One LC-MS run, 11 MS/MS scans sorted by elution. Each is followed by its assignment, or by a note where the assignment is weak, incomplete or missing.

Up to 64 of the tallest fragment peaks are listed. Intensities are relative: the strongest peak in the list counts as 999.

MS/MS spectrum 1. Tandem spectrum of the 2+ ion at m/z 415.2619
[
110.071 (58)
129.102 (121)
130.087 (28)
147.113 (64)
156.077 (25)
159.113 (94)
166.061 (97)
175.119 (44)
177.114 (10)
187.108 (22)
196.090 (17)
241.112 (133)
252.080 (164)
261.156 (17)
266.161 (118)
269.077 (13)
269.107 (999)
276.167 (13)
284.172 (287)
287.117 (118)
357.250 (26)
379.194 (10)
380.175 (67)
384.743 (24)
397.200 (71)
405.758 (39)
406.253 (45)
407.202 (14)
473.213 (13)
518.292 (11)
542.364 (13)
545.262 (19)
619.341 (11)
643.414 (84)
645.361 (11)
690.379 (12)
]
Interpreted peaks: 129.102 -> y1-H2O; 130.087 -> y1-NH3; 147.113 -> y1; 159.113 -> a2; 187.108 -> b2; 357.250 -> y3; 406.253 -> p-H2O^2; 542.364 -> y5; 643.414 -> y6
Peptide matches:
- SVTGKPIK	0.90

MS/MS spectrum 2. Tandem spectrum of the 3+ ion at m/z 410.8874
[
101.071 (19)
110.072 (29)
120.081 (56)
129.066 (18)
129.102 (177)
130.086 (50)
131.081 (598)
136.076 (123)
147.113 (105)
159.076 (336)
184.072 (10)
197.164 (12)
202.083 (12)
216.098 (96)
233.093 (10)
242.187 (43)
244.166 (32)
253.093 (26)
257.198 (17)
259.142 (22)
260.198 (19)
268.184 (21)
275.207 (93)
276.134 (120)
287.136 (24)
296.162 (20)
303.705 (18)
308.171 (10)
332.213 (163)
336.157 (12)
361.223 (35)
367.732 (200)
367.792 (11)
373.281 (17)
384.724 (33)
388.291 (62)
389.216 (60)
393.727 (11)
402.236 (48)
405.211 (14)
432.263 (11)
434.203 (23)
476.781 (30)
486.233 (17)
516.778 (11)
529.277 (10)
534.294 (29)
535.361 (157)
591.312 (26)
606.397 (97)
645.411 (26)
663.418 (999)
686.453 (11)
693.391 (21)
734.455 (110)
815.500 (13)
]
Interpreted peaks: 110.072 -> imm(H); 129.102 -> y1-H2O; 130.086 -> y1-NH3; 136.076 -> imm(Y); 147.113 -> y1; 242.187 -> y2-H2O; 260.198 -> y2; 373.281 -> y3; 405.211 -> p-NH3^3; 476.781 -> y8^2; 486.233 -> b8^2; 534.294 -> y9^2; 686.453 -> y6; 815.500 -> y7
Peptide matches:
- YDHEANKLLK	0.90

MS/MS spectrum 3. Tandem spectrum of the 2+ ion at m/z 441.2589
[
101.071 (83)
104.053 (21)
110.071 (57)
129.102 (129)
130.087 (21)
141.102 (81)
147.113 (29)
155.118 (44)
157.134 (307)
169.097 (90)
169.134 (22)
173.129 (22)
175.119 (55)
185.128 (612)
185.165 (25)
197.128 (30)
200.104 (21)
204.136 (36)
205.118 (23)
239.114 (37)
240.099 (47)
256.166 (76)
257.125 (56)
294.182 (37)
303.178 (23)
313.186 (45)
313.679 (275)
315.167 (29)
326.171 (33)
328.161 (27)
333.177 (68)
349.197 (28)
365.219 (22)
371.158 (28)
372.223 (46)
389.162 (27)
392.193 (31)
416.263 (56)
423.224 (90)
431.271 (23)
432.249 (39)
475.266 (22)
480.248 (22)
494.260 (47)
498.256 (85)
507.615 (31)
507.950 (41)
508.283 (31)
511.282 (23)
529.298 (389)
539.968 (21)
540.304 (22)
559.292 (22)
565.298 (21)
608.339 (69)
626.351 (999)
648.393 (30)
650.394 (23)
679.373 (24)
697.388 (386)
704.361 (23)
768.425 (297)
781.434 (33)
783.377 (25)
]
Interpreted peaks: 129.102 -> y1-H2O; 130.087 -> y1-NH3; 141.102 -> internal AP-CO; 147.113 -> y1; 157.134 -> a2; 169.097 -> internal AP; 169.134 -> internal PV-CO; 185.128 -> b2; 197.128 -> internal PV; 204.136 -> y2; 256.166 -> b3; 294.182 -> internal PPV; 313.679 -> y6^2; 315.167 -> y3-H2O; 326.171 -> internal PVE; 333.177 -> y3; 349.197 -> y7^2; 365.219 -> internal APPV; 423.224 -> internal PPVE; 432.249 -> y4; 480.248 -> internal PPVEG; 529.298 -> y5; 608.339 -> y6-H2O; 626.351 -> y6; 679.373 -> y7-H2O; 697.388 -> y7; 768.425 -> y8
Peptide matches:
- IAAPPVEGK	0.99

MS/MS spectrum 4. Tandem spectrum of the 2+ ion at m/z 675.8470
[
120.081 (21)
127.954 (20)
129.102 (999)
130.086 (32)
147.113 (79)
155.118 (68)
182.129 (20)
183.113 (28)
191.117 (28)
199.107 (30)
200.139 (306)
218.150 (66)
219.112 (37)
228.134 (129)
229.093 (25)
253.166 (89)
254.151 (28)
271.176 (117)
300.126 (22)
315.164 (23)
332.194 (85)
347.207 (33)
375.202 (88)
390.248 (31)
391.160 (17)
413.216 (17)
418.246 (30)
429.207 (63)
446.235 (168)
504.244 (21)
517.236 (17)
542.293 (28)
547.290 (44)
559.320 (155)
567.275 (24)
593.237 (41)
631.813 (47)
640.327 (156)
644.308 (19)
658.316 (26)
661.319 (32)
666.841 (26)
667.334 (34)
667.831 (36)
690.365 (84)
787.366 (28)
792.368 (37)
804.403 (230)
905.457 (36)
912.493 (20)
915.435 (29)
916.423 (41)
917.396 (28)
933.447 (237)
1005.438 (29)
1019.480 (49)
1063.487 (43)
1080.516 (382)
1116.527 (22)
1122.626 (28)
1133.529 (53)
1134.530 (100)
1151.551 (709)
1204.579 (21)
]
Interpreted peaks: 120.081 -> imm(F); 129.102 -> y1-H2O; 130.086 -> y1-NH3; 147.113 -> y1; 182.129 -> b2-H2O; 183.113 -> b2-NH3; 191.117 -> internal AF-CO; 200.139 -> b2; 218.150 -> y2; 219.112 -> internal AF; 228.134 -> internal LN; 229.093 -> internal NN; 253.166 -> b3-H2O; 254.151 -> b3-NH3; 271.176 -> b3; 315.164 -> y3-NH3; 332.194 -> y3; 347.207 -> internal KAF; 390.248 -> a4; 391.160 -> internal FEN; 413.216 -> internal LNNA; 418.246 -> b4; 429.207 -> y4-NH3; 446.235 -> y4; 542.293 -> y5-NH3; 547.290 -> b5; 559.320 -> y5; 567.275 -> b10^2; 631.813 -> y11-NH3^2; 640.327 -> y11^2; 644.308 -> b6-NH3; 666.841 -> p-H2O^2; 667.334 -> p-NH3^2; 667.831 -> p-NH3^2 iso1; 690.365 -> y6; 792.368 -> b7; 804.403 -> y7; 905.457 -> b8; 915.435 -> y8-H2O; 916.423 -> y8-NH3; 933.447 -> y8; 1063.487 -> y9-NH3; 1080.516 -> y9; 1134.530 -> y10-NH3; 1151.551 -> y10; 1204.579 -> b11
Peptide matches:
- AKAFENMLNNAK	0.99

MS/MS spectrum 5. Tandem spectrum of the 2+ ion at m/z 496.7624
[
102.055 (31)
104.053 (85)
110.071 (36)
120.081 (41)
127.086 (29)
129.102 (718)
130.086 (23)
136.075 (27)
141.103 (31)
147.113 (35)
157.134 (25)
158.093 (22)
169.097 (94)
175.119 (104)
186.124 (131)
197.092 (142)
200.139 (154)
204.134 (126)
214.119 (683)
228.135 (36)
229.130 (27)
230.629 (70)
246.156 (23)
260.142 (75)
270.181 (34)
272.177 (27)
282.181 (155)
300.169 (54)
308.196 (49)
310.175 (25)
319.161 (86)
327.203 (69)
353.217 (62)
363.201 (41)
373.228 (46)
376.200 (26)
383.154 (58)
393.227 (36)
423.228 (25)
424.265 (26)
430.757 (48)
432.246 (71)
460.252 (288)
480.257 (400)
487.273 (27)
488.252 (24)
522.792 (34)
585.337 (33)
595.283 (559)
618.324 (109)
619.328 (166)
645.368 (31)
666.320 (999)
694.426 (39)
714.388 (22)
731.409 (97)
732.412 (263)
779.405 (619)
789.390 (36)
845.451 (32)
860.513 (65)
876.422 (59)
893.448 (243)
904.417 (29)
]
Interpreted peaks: 120.081 -> imm(F); 158.093 -> y1-NH3; 175.119 -> y1; 186.124 -> a2; 197.092 -> b2-NH3; 200.139 -> internal NI-CO; 214.119 -> b2; 228.135 -> internal NI; 229.130 -> y2-NH3; 246.156 -> y2; 310.175 -> b3-NH3; 327.203 -> b3; 376.200 -> y3-NH3; 393.227 -> y3; 480.257 -> y4; 488.252 -> p-NH3^2; 595.283 -> y5; 666.320 -> y6; 779.405 -> y7; 876.422 -> y8-NH3; 893.448 -> y8
Peptide matches:
- VNIADSFAR	0.99
Another precursor seems to contribute: MKIWLDGK/2 at m/z 495.78, with 147.113 -> y1; 204.134 -> y2; 260.142 -> b2; 319.161 -> y3; 373.228 -> b3; 432.246 -> y4; 618.324 -> y5; 731.409 -> y6

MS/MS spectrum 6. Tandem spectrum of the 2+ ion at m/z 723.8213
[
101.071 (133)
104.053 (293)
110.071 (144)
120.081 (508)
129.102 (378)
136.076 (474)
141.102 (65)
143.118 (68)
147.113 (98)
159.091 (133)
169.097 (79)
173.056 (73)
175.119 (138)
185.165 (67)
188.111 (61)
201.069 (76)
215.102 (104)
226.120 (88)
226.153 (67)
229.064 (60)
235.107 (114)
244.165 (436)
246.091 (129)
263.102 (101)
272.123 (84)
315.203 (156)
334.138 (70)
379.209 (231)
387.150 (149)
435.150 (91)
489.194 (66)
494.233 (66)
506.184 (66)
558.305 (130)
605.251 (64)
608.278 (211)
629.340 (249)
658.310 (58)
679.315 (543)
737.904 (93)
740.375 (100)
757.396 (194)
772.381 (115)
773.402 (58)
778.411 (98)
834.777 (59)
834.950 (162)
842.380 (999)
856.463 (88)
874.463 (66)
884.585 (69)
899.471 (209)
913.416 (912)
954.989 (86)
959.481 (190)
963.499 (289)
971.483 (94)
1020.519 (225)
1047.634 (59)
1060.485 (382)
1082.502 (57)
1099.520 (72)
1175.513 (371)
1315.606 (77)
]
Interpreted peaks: 120.081 -> imm(F); 136.076 -> imm(Y); 173.056 -> b2; 175.119 -> y1; 215.102 -> internal DV; 235.107 -> internal AY; 263.102 -> internal DF; 272.123 -> b3; 334.138 -> internal DFA; 379.209 -> y3; 387.150 -> b4; 494.233 -> y4; 605.251 -> b6; 608.278 -> y5; 679.315 -> y6; 842.380 -> y7; 913.416 -> y8; 1060.485 -> y9; 1175.513 -> y10
Peptide matches:
- GDVDFAYANDFGR	0.99
Another precursor seems to contribute: MNQELRPETLCVQAGWAPK/3 at m/z 724.37, with 147.113 -> y1; 244.165 -> y2; 246.091 -> b2; 315.203 -> y3; 558.305 -> y5; 629.340 -> y6; 757.396 -> y7; 772.381 -> b6; 856.463 -> y8; 959.481 -> y9; 1099.520 -> b9; 1315.606 -> b11

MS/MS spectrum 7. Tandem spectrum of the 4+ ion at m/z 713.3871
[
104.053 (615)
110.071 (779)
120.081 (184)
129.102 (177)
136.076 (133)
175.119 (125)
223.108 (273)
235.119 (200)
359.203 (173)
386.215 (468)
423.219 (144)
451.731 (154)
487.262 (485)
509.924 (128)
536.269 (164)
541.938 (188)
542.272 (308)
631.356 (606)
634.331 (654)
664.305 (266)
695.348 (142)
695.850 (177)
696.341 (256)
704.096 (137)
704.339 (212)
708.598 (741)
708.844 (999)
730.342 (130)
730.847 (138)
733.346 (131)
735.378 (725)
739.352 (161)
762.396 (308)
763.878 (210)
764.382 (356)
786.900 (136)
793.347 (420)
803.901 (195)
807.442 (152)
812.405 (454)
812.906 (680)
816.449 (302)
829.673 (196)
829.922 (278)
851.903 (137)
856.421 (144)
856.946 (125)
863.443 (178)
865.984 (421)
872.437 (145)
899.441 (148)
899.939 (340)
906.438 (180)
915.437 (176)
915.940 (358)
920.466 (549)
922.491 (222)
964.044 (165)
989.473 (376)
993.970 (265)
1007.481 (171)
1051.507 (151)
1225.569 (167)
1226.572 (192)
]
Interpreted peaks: 120.081 -> imm(F); 136.076 -> imm(Y); 175.119 -> y1; 386.215 -> y3; 664.305 -> y5; 793.347 -> y6; 807.442 -> b14-H2O^2; 816.449 -> b14^2; 865.984 -> b15^2; 906.438 -> y7; 964.044 -> b17-H2O^2; 989.473 -> y8-H2O; 1007.481 -> y8
Peptide matches:
- LVDFKRNKFDVPATVLTIEYDPNR	0.90
Another precursor seems to contribute: RVLFDMTGMSSPHLEQFHTFGAPSR/4 at m/z 712.85, with 359.203 -> y3; 487.262 -> y5; 631.356 -> b5; 634.331 -> y6; 735.378 -> y7; 762.396 -> b6; 863.443 -> b7; 872.437 -> y8; 920.466 -> b8; 1051.507 -> b9; 1225.569 -> b11

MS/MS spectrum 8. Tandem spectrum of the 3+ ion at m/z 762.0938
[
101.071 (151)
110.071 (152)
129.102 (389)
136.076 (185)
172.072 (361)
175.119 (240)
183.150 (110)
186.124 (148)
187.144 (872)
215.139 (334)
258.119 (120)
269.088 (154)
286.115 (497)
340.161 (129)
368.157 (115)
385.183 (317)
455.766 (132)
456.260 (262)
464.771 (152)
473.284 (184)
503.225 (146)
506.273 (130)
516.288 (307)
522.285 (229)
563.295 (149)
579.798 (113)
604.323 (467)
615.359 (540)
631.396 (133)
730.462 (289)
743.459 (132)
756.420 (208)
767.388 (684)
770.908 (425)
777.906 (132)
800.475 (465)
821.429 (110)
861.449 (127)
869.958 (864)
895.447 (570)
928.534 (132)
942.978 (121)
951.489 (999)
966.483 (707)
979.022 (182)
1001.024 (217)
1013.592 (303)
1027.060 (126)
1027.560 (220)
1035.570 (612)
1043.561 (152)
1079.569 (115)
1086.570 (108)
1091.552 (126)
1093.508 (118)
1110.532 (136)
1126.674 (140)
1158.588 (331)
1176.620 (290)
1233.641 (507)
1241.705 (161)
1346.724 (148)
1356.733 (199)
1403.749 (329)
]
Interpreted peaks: 101.071 -> imm(Q); 175.119 -> y1; 187.144 -> a2; 215.139 -> b2; 456.260 -> y8-NH3^2; 464.771 -> y8^2; 516.288 -> y4; 522.285 -> y9^2; 579.798 -> y10^2; 615.359 -> y5; 631.396 -> b5; 730.462 -> b6; 743.459 -> y6; 756.420 -> p-NH3^3; 777.906 -> y13^2; 800.475 -> y7; 928.534 -> y8; 979.022 -> y16^2; 1013.592 -> b8; 1027.060 -> y17-NH3^2; 1027.560 -> y17-NH3^2 iso1; 1035.570 -> y17^2; 1043.561 -> y9; 1126.674 -> b9; 1158.588 -> y10; 1241.705 -> b10; 1356.733 -> b11
Peptide matches:
- TILFRVPWIDDQGKVQVNR	0.99
Another precursor seems to contribute: NGNVYPTHGLGPIAQYMNLAR/3 at m/z 762.72, with 172.072 -> b2; 286.115 -> b3; 385.183 -> b4; 473.284 -> y4; 604.323 -> y5; 767.388 -> y6; 895.447 -> y7; 966.483 -> y8; 1079.569 -> y9; 1110.532 -> b11; 1176.620 -> y10; 1233.641 -> y11; 1346.724 -> y12; 1403.749 -> y13

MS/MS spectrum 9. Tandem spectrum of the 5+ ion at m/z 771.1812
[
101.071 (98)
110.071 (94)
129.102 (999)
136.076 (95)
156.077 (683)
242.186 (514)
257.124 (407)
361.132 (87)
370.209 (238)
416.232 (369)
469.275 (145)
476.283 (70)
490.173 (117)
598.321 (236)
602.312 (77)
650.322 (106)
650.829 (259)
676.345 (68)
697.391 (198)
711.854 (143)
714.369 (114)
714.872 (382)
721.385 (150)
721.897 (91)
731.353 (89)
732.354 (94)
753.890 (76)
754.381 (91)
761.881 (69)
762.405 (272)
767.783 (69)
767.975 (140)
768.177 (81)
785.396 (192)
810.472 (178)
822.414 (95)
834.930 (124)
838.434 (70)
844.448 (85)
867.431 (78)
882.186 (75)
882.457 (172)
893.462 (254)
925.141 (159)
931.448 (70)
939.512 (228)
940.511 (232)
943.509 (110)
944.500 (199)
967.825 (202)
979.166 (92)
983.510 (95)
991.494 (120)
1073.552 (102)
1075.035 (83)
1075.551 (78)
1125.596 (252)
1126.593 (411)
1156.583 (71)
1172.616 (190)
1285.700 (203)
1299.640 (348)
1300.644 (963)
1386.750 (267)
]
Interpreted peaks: 101.071 -> a1; 110.071 -> imm(H); 136.076 -> imm(Y); 476.283 -> y4; 761.881 -> b15-H2O^2; 767.783 -> p-NH3^5; 822.414 -> y7; 983.510 -> b9; 1075.035 -> y18^2; 1156.583 -> y19^2; 1299.640 -> y22^2
Peptide matches:
- QAQEAVREAAEATGQYYVNHRWLGGMLTNMSTIR	0.60

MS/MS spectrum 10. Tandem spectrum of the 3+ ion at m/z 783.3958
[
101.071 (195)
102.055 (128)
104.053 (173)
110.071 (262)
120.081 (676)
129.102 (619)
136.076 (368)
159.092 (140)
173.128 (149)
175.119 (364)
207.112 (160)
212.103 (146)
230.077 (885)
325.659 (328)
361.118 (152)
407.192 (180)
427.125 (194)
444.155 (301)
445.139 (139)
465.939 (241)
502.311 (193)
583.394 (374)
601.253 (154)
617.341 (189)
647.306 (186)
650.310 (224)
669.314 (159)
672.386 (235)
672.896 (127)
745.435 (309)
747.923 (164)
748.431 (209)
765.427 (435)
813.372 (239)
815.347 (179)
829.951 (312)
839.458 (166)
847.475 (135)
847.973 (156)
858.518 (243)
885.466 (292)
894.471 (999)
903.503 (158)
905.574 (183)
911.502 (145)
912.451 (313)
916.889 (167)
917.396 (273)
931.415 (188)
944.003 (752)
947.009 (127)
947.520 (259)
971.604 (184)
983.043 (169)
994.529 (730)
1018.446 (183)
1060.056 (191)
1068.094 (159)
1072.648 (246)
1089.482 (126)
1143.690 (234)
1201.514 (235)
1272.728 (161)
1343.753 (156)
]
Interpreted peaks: 101.071 -> imm(Q); 102.055 -> imm(E); 104.053 -> imm(M); 159.092 -> imm(W); 175.119 -> y1; 230.077 -> b2; 361.118 -> b3; 444.155 -> b4-H2O; 445.139 -> b4-NH3; 502.311 -> y4; 617.341 -> y5; 672.386 -> y12^2; 745.435 -> y6; 765.427 -> y13^2; 829.951 -> y14^2; 858.518 -> y7; 885.466 -> y15-H2O^2; 894.471 -> y15^2; 944.003 -> y16^2; 971.604 -> y8; 994.529 -> y17^2; 1060.056 -> y18^2; 1072.648 -> y9; 1143.690 -> y10; 1272.728 -> y11; 1343.753 -> y12
Peptide matches:
- DNMTVEEWAEATLIKDAQKR	0.90

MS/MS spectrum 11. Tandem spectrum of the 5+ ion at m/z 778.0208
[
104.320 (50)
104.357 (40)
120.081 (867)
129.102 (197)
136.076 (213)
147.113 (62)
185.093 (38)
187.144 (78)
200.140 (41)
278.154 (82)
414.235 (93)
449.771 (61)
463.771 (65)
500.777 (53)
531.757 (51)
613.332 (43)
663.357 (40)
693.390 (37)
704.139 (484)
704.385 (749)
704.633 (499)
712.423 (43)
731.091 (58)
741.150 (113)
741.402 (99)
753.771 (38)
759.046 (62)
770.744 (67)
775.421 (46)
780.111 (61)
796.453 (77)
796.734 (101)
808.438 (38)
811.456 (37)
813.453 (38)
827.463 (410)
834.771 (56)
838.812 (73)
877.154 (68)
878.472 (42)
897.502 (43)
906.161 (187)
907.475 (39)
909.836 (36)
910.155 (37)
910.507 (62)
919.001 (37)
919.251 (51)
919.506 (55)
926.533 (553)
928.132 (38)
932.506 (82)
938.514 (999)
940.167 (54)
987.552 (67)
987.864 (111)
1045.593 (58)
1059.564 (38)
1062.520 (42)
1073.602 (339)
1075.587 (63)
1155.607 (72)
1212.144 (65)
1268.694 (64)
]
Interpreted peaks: 120.081 -> imm(F); 129.102 -> y1-H2O; 147.113 -> y1; 185.093 -> internal PS; 187.144 -> a2; 278.154 -> y2; 414.235 -> b7^2; 463.771 -> b8^2; 827.463 -> b7; 838.812 -> y23^3; 877.154 -> y24^3; 906.161 -> y25^3; 926.533 -> b8; 938.514 -> y26^3; 1073.602 -> b9
Peptide matches:
- TIDRIIDVFPSDQQSQVRTMLAGSLRGVVAQLLMK	0.45
- TIDRIIDVFPSDQQSQVRTMLAGSIRGVVAQLLMK	0.45
Mass alone cannot separate the I and L versions.

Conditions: The biological material was derived from Akkermansia muciniphila ATCC BAA-835. Sample details: strain: MucT (ATCC BAA-835); material: cells; medium: basal medium; treatment: vehicle control; time: 21 h. Enzyme used for proteolysis: trypsin. The peptide ions were fragmented by HCD; the mass spectrometer was Orbitrap Exploris 480.